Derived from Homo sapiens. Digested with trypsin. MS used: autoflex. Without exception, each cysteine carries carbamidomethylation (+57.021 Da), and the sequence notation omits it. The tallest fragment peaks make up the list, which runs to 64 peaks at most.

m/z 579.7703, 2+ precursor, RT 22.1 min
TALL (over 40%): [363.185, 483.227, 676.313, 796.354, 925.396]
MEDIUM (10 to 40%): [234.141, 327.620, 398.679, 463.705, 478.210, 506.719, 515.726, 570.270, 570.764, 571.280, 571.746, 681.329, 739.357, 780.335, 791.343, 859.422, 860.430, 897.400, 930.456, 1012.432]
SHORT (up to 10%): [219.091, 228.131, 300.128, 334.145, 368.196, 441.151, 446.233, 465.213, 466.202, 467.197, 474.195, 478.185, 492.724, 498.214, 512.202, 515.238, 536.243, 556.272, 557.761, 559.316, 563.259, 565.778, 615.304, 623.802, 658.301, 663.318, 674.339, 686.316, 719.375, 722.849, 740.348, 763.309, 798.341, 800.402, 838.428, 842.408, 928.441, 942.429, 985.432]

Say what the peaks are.
234.141,y2
363.185,y3
478.210,y4
676.313,y6
791.343,y7
368.196,b3
483.227,b4
681.329,b6
796.354,b7
398.679,b7 2+
925.396,b8
1012.432,b9
506.719,b9 2+
658.301,y6-H2O
465.213,b4-H2O
466.202,b4-NH3
563.259,b5-NH3
663.318,b6-H2O
498.214,b9-NH3 2+
897.400,a8
570.764,prec-H2O 2+

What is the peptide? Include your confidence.
  PNRDPTDESK | 0.99

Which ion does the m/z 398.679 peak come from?
At m/z 398.679 the ion is b7 2+, which denotes the first 7 residues (PNRDPTD), charge 2+.